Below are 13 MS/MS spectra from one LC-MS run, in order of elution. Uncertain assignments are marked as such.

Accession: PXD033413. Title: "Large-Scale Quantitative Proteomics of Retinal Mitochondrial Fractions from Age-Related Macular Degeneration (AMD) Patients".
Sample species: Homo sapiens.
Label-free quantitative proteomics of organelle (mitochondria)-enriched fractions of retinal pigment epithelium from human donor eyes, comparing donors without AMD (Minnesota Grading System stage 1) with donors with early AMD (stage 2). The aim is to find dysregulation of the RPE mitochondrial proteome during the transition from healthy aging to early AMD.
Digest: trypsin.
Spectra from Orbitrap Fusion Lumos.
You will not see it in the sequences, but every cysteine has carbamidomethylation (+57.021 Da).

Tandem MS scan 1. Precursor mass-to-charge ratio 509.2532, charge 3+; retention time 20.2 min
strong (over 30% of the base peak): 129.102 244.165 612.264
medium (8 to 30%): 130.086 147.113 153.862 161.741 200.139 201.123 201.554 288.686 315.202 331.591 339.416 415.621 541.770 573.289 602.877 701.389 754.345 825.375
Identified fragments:
147.11: y1 +K
244.17: y2 +P
315.20: y3 +A
573.29: y5 +EE
701.39: y6 +K
612.26: b6
754.35: b8 +AA
825.38: b9 +A
541.77: b11++ +KE
129.10: y1-H2O
130.09: y1-NH3
200.14: int AK
Suggested sequence: EGEKD(-h2o)AAAAKEEAPK
P(correct): 55%
Competing matches: E(-h2o)GEKDAAAAKEEAPK (15%); EGE(-h2o)KDAAAAKEEAPK (15%)
The peaks do not settle the modification site.

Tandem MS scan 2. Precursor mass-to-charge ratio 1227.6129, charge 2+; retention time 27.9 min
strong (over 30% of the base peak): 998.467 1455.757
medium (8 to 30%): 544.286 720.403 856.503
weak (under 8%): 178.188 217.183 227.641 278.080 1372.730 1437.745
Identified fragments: no assignments
Suggested sequence: no confident match

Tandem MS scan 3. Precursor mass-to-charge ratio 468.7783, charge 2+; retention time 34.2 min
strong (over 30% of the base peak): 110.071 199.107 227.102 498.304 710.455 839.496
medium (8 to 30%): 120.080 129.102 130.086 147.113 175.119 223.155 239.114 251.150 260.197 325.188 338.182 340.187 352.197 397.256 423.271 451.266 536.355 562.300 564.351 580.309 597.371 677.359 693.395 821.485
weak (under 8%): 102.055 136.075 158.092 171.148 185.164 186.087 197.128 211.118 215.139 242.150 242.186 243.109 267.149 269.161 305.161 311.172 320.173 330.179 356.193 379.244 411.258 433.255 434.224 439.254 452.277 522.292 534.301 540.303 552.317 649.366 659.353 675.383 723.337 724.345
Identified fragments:
147.11: y1 +K
260.20: y2 +L
397.26: y3 +H
498.30: y4 +T
597.37: y5 +V
710.46: y6 +L
839.50: y7 +E
227.10: b2 +PE
340.19: b3 +L
439.25: b4 +V
540.30: b5 +T
677.36: b6 +H
129.10: y1-H2O
130.09: y1-NH3
242.19: y2-H2O
379.24: y3-H2O
821.49: y7-H2O
522.29: b5-H2O
659.35: b6-H2O
330.18: b6-H2O++
199.11: a2
411.26: a4
649.37: a6
211.12: int TH-CO
223.16: int HL-CO
239.11: int TH
251.15: int HL
320.17: int VTH-H2O
338.18: int VTH
352.20: int THL
451.27: int LVTH
102.06: imm(E)
110.07: imm(H)
Suggested sequence: PELVTHLK
P(correct): 99%
Chemical formula: C43H73N11O12; Theoretical neutral mass: 935.5440 Da; Share of listed intensity explained: 78%; Order taken from the database: none

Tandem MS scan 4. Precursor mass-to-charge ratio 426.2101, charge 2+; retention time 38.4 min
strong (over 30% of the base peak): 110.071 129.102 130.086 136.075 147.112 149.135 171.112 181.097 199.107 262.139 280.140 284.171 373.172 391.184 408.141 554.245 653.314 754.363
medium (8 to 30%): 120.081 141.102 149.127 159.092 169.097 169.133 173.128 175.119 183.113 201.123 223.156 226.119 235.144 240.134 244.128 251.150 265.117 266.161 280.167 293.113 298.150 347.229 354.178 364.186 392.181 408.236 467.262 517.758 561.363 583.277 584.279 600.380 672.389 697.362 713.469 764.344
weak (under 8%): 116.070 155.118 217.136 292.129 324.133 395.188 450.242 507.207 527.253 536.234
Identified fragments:
147.11: y1 +K
262.14: y2 +D
391.18: y3 +E
554.25: y4 +Y
653.31: y5 +V
754.36: y6 +T
199.11: b2 +PT
129.10: y1-H2O
130.09: y1-NH3
244.13: y2-H2O
373.17: y3-H2O
536.23: y4-H2O
181.10: b2-H2O
280.17: b3-H2O
171.11: a2
173.13: int TV-CO
183.11: int TV-H2O
201.12: int TV
265.12: int YE-CO
293.11: int YE
364.19: int TVY
392.18: int VYE
408.14: int YED
507.21: int VYED
136.08: imm(Y)
Suggested sequence: PTVYEDK
P(correct): 99%
Chemical formula: C38H58N8O14; Theoretical neutral mass: 850.4072 Da; Share of listed intensity explained: 63%; Order taken from the database: none

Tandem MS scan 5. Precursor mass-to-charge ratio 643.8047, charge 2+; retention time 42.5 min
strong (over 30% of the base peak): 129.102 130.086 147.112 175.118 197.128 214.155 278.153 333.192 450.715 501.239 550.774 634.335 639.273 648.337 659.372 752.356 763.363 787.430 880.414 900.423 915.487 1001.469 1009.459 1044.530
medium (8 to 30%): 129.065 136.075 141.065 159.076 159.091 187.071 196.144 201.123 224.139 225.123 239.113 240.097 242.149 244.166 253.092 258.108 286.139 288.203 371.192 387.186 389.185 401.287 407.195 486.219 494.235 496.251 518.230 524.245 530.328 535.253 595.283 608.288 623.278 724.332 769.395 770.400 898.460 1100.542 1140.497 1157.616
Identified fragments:
147.11: y1 +K
278.15: y2 +M
407.20: y3 +E
535.25: y4 +Q
648.34: y5 +L
763.36: y6 +D
900.42: y7 +H
450.72: y7++
1001.47: y8 +T
501.24: y8++
1100.54: y9 +V
550.77: y9++
608.29: y10++ +D
187.07: b2 +AD
286.14: b3 +V
387.19: b4 +T
524.25: b5 +H
639.27: b6 +D
752.36: b7 +L
880.41: b8 +Q
1009.46: b9 +E
1140.50: b10 +M
129.10: y1-H2O
130.09: y1-NH3
389.19: y3-H2O
518.23: y4-NH3
159.08: a2
496.25: a5
201.12: int VT
214.16: int LQ-CO
239.11: int TH
240.10: int QE-H2O
242.15: int LQ
253.09: int HD
258.11: int QE
371.19: int LQE
486.22: int DLQE
494.24: int HDLQ
Suggested sequence: ADVTHDLQEMK
P(correct): 99%
Chemical formula: C53H87N15O20S; Theoretical neutral mass: 1285.5973 Da; Share of listed intensity explained: 65%; Order taken from the database: none

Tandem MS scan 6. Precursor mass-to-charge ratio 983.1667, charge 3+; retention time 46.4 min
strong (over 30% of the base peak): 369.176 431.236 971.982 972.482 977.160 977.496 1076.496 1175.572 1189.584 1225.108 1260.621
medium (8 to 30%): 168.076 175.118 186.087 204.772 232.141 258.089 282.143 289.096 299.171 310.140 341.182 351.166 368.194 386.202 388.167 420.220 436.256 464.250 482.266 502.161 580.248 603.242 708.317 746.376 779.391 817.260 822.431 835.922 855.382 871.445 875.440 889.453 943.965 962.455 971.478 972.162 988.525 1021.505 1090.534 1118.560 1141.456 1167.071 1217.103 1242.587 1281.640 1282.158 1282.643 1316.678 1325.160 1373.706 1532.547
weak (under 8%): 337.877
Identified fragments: no assignments
Suggested sequence: not identified

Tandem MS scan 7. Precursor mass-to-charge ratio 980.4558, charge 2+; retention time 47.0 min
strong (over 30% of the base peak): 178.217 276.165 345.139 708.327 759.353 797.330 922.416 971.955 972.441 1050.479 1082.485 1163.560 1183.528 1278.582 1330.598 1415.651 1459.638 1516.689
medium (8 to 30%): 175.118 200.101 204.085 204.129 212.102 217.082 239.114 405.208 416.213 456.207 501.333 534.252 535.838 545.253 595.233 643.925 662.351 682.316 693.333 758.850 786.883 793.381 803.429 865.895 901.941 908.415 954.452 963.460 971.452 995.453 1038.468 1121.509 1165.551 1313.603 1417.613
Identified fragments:
175.12: y1 +R
405.21: y3 +E(me)S
534.25: y4 +E
662.35: y5 +K
793.38: y6 +M
922.42: y7 +E
1050.48: y8 +Q
1163.56: y9 +L
1278.58: y10 +D
1415.65: y11 +H
708.33: y11++
1516.69: y12 +T
758.85: y12++
865.90: y14++ +DV
345.14: b4
545.25: b6 +VT
682.32: b7 +H
797.33: b8 +D
1038.47: b10 +LQ
212.10: b3-H2O
971.45: p-H2O++
239.11: int TH
759.35: y12++ isotope
Suggested sequence: GTADVTHDLQEMKEE(me)SR
P(correct): 60%
Competing matches: GTADVTHDLQEMKEESR(me) (15%); GTADVTHDLQEMKE(me)ESR (10%)
The peaks do not settle the modification site.

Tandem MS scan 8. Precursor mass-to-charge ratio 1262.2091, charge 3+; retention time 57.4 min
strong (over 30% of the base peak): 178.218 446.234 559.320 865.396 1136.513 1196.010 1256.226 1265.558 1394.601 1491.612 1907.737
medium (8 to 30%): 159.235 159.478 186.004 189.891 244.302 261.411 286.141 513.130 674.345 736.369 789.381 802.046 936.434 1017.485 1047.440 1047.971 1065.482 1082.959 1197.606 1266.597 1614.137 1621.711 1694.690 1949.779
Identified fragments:
446.23: y4
559.32: y5 +L
674.35: y6 +D
789.38: y7 +D
1017.49: y9 +EV
1491.61: y13
1907.74: y17
286.14: b3 +ADV
736.37: b7
865.40: b8 +E
936.43: b9 +A
1065.48: b10 +E
1136.51: b11 +A
1265.56: b12 +E
1394.60: b13 +E
1196.01: b23-NH3++
Suggested sequence: ADVLEAHEAEAEEPEAGKSEAEDDEDEVDDLPSSR picked at isotope +1
P(correct): 90%
Chemical formula: C153H235N41O71; Theoretical neutral mass: 3782.6039 Da; Share of listed intensity explained: 57%; Order taken from the database: A1-V3, L4-H7, P14-K18, S19-E22, D23-D26, E27-V28, P32-R35

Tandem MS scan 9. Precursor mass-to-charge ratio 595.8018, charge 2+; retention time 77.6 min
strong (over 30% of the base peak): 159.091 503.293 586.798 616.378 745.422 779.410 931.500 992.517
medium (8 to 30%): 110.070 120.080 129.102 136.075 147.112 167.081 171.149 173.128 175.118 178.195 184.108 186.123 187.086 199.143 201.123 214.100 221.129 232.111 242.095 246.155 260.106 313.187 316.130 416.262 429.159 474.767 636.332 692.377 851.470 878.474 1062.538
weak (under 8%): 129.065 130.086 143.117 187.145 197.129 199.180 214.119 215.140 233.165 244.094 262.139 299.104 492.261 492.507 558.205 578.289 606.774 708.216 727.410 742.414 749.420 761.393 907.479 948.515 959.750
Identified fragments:
175.12: y1 +R
246.16: y2 +A
416.26: y4 +AV
503.29: y5 +S
616.38: y6 +L
745.42: y7 +E
931.50: y8 +W
1062.54: y9 +M
260.11: b2 +QM
727.41: y7-H2O
242.10: b2-H2O
429.16: b3-NH3
558.21: b4-NH3
232.11: a2
586.80: p-H2O++
173.13: int LS-CO
201.12: int LS
316.13: int WE
159.09: imm(W)
Suggested sequence: QMWELSAVAR
P(correct): 99%
Chemical formula: C52H83N15O15S; Theoretical neutral mass: 1189.5914 Da; Share of listed intensity explained: 54%; Order taken from the database: A7-V8

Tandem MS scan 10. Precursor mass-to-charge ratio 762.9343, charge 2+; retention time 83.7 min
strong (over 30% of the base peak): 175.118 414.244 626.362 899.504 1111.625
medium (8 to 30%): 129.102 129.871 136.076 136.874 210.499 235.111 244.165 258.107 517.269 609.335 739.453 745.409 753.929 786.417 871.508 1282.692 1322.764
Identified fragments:
175.12: y1 +R
626.36: y6
739.45: y7 +I
1111.63: y10 +PFQ
414.24: b4
786.42: b7 +PFQ
899.50: b8 +I
609.34: y6-NH3
871.51: a8
753.93: p-H2O++
Suggested sequence: GISRPFQIPPGSLR
P(correct): 90%
Chemical formula: C69H113N21O18; Theoretical neutral mass: 1523.8572 Da; Share of listed intensity explained: 67%; Order taken from the database: G1-R4, P5-Q7, P9-L13

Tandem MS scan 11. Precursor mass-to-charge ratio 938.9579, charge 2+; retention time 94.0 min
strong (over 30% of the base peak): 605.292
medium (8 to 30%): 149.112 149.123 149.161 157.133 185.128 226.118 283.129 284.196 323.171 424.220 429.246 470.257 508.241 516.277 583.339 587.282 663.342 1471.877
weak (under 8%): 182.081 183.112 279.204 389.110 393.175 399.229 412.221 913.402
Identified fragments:
182.08: y1 +Y
283.13: y2 +T
508.24: y4 +PQ
605.29: y5 +P
185.13: b2 +AL
284.20: b3 +V
583.34: b6 +IGE
393.18: y3-H2O
587.28: y5-H2O
157.13: a2
226.12: int QP
323.17: int QPP
424.22: int PPQT
Suggested sequence: ALVIGEVTSGGCQPPQTY
P(correct): 90%
Chemical formula: C81H129N21O28S; Theoretical neutral mass: 1875.9037 Da; Share of listed intensity explained: 62%; Order taken from the database: A1-L2, I4-E6, V7-Q13, P15-Q16

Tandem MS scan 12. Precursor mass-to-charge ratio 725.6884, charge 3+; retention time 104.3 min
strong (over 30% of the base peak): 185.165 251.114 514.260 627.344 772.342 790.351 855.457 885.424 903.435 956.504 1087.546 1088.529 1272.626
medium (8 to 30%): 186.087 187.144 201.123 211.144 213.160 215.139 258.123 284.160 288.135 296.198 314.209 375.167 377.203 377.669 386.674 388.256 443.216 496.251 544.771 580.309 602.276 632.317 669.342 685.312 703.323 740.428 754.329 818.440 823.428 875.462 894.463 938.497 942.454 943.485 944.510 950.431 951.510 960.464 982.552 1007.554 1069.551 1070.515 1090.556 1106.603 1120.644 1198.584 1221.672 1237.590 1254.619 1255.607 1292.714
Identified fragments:
377.20: y3 +TEK
514.26: y4 +H
627.34: y5 +I
740.43: y6 +L
855.46: y7 +D
956.50: y8 +T
1087.55: y9 +M
1272.63: y11 +GQ
251.11: b2 +HP(ox)
602.28: b5 +GFF
703.32: b6 +T
790.35: b7 +S
903.44: b8 +I
960.46: b9 +G
1088.53: b10 +Q
496.25: y4-H2O
938.50: y8-H2O
1198.58: y10-NH3
1254.62: y11-H2O
1255.61: y11-NH3
685.31: b6-H2O
772.34: b7-H2O
386.67: b7-H2O++
885.42: b8-H2O
443.22: b8-H2O++
942.45: b9-H2O
1070.52: b10-H2O
186.09: int GQ
201.12: int SI
Suggested sequence: HP(ox)GFFTSIGQMTDLIHTEK
P(correct): 90%
Chemical formula: C97H147N25O30S; Theoretical neutral mass: 2174.0466 Da; Share of listed intensity explained: 66%; Order taken from the database: H1-P2, G3-F5, T17-K19

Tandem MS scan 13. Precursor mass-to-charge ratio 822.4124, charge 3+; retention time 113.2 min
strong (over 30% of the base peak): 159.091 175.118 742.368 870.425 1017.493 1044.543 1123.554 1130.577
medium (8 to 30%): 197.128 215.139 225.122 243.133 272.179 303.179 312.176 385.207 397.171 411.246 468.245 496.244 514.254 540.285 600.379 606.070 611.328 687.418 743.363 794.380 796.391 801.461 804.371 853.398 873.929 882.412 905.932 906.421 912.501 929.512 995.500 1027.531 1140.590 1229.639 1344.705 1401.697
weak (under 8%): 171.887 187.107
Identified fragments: no assignments
Suggested sequence: unknown